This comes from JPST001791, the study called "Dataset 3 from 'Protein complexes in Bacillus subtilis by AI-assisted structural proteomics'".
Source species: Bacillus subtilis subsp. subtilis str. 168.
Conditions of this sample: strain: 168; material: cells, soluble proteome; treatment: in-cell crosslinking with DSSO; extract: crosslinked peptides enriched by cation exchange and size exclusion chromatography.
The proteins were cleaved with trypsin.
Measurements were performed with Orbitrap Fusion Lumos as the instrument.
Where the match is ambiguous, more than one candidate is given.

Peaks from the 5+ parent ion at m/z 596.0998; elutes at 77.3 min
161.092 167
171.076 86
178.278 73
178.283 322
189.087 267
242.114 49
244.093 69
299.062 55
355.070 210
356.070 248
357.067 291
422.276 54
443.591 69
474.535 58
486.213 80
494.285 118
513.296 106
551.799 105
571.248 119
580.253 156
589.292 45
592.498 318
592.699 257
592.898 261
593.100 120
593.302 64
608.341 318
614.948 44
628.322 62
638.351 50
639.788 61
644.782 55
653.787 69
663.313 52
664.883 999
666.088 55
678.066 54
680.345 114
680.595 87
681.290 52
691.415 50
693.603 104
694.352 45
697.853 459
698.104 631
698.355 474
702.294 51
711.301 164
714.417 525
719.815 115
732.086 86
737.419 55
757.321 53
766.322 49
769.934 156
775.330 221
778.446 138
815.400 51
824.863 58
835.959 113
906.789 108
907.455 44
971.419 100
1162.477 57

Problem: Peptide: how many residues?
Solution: 27 residues long.

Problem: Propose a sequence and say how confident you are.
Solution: STAGDNRLGGDDFDQVIIDHLVSEFKK [secure]

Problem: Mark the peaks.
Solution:
ion	m/z
a(2)	161.092
b(2)-18	171.076
b(2)	189.087
b(3)-18	242.114
DQ internal	244.093
y(3)	422.276
y(11)(3+)	443.591
y(8)(2+)	494.285
y(9)(2+)	551.799
b(12)-18(2+)	571.248
b(12)(2+)	580.253
p-18(5+)	592.498
p-17(5+)	592.699
p-17(5+) iso1	592.898
p-17(5+) iso2	593.100
p-17(5+) iso3	593.302
y(10)(2+)	608.341
y(5)	638.351
b(13)-18(2+)	644.782
b(13)(2+)	653.787
y(11)(2+)	664.883
b(14)-18(2+)	702.294
b(14)(2+)	711.301
y(12)(2+)	714.417
y(6)	737.419
b(15)-18(2+)	766.322
y(13)-17(2+)	769.934
b(15)(2+)	775.330
y(13)(2+)	778.446
b(8)	815.400
b(16)(2+)	824.863
y(14)(2+)	835.959

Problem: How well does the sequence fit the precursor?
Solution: The m/z calculates to 596.0998, so the error is 0.0 ppm.

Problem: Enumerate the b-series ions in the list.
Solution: b2, b8, b12, b13, b14, b15 and b16.

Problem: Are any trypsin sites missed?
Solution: 2 altogether: after R7 and K26.